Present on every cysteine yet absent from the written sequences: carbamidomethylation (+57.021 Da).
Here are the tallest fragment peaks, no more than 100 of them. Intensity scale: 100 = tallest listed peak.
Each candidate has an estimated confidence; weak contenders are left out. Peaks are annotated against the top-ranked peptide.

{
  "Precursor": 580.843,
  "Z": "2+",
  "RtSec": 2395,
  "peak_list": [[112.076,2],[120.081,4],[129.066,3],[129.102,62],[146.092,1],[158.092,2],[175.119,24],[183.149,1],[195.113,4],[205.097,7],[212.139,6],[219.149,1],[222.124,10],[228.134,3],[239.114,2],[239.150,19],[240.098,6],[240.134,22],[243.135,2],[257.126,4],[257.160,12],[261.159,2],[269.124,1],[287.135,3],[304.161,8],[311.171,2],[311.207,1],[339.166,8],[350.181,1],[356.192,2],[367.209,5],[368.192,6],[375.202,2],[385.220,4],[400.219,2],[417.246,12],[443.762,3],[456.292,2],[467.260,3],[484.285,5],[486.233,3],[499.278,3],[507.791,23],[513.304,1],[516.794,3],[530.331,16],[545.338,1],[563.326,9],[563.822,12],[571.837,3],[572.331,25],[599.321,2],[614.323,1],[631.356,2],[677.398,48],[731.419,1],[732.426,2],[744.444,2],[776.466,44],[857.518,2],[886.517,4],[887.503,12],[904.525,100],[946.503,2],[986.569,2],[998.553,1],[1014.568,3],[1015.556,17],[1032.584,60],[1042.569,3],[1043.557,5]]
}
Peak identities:
| m/z | ion |
|---|---|
| 175.12 | y1 +R |
| 304.16 | y2 +E |
| 417.25 | y3 +L |
| 530.33 | y4 +L |
| 677.40 | y5 +F |
| 776.47 | y6 +V |
| 904.53 | y7 +Q |
| 1032.58 | y8 +Q |
| 516.79 | y8^2+ |
| 257.16 | b2 +KQ |
| 385.22 | b3 +Q |
| 484.29 | b4 +V |
| 631.36 | b5 +F |
| 744.44 | b6 +L |
| 857.52 | b7 +L |
| 986.57 | b8 +E |
| 158.09 | y1-17 |
| 287.14 | y2-17 |
| 400.22 | y3-17 |
| 513.30 | y4-17 |
| 886.52 | y7-18 |
| 887.50 | y7-17 |
| 443.76 | y7-18^2+ |
| 1014.57 | y8-18 |
| 1015.56 | y8-17 |
| 507.79 | y8-18^2+ |
| 239.15 | b2-18 |
| 240.13 | b2-17 |
| 367.21 | b3-18 |
| 368.19 | b3-17 |
| 467.26 | b4-17 |
| 614.32 | b5-17 |
| 456.29 | a4 |
| 571.84 | parent-18^2+ |
| 572.33 | parent-17^2+ |
| 228.13 | int QV |
| 243.14 | int LE |
| 257.13 | int QQ |
| 261.16 | int FL |
| 356.19 | int QQV |
| 375.20 | int QVF |
| 120.08 | immonium F |
Peptide: KQQVFLLER, probability 0.99
Monoisotopic mass: 1159.6713 Da; Intensity explained: 76%; Protein: Mitochondrial genome maintenance exonuclease 1 (MGME1, Q9BQP7); Order not shown by the fragments: none

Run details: Source organism: Homo sapiens. The data were collected using HCD fragmentation.